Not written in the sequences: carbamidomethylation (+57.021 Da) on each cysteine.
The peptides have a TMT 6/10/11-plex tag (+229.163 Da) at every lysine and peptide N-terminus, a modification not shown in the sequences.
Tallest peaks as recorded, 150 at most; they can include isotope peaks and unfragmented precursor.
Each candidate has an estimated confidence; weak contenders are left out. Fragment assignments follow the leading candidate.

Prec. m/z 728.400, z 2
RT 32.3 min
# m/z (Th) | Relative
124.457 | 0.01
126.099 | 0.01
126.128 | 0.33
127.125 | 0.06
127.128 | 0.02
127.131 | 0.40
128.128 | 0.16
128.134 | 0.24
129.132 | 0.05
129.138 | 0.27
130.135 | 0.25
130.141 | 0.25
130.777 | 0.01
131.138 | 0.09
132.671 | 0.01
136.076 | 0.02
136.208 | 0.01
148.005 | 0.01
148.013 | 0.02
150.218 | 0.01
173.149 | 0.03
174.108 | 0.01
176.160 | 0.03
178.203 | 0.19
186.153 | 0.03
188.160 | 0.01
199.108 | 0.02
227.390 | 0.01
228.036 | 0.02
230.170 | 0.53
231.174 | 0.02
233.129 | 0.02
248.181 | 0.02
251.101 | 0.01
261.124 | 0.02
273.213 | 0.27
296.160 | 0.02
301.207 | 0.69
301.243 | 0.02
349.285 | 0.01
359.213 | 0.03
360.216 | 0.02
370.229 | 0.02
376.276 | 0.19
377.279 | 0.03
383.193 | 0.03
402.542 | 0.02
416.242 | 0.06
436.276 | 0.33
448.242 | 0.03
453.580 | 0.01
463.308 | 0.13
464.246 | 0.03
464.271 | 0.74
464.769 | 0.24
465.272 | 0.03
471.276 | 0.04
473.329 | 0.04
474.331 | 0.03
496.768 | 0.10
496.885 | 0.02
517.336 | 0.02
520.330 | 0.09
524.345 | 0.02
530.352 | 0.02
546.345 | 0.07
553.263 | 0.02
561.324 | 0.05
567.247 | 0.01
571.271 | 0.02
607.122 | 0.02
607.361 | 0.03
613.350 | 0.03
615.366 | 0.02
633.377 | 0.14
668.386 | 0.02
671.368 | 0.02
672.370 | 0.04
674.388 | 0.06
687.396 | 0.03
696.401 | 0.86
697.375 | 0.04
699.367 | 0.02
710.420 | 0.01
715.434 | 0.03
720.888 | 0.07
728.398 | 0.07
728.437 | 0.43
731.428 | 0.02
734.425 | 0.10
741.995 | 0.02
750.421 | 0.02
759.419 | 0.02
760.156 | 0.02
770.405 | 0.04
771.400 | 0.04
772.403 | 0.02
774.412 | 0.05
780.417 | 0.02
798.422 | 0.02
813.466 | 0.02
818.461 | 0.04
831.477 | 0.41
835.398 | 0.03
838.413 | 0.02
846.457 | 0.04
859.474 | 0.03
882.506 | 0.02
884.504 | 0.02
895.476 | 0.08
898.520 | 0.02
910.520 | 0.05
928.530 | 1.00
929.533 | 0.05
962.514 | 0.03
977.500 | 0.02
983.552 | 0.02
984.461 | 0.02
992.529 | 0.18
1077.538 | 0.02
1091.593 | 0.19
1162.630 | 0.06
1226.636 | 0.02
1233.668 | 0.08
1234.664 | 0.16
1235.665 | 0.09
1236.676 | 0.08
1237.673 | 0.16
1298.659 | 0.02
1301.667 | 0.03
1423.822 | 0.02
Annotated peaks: 928.53: y7-CH4SO | 696.40: parent-CH4SO(2+) | 464.27: b2 | 301.21: b1 | 230.17: cleaved tag | 831.48: y6-CH4SO | 127.13: reporter | 436.28: a2 | 126.13: reporter | 273.21: a1 | 129.14: reporter | 130.14: reporter | 130.14: reporter | 128.13: reporter | 464.77: y7-CH4SO(2+) | 376.28: y1 | 1091.59: y8-CH4SO | 992.53: y7 | 128.13: reporter | 633.38: y4-CH4SO | 463.31: y2 | 734.43: y5-CH4SO | 496.77: y7(2+) | 131.14: reporter | 895.48: y6 | 728.40: parent(2+) | 546.35: y3-CH4SO | 127.13: reporter | 416.24: y6-CH4SO(2+) | 561.32: b3 | 929.53: y7-CH4SO isotope | 129.13: reporter | 818.46: a6 | 846.46: b6 | 697.38: y4 | 448.24: y6(2+) | 377.28: y1 isotope | 465.27: y7-CH4SO(2+) isotope | 383.19: int PPTS | 231.17: cleaved tag isotope | 731.43: a5 | 136.08: Y immonium | 296.16: int PPT | 759.42: b5 | 780.42: y5-H2O | 127.13: reporter | 798.42: y5
Peptide matches:
  AYPPTSM[Oxidation]SK	confident, 99%
Modified residues: oxidation on M7
Chemical formula: C59[13C]8H108N12[15N]2O19S
Calculated mass: 1454.7845 Da
Bond coverage: 8 of 8
Taxon: Mus musculus
Order taken from the database: none

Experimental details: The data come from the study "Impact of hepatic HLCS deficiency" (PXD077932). Sample: Mus musculus. The sample was digested using trypsin. Measured on Orbitrap Fusion Lumos (HCD).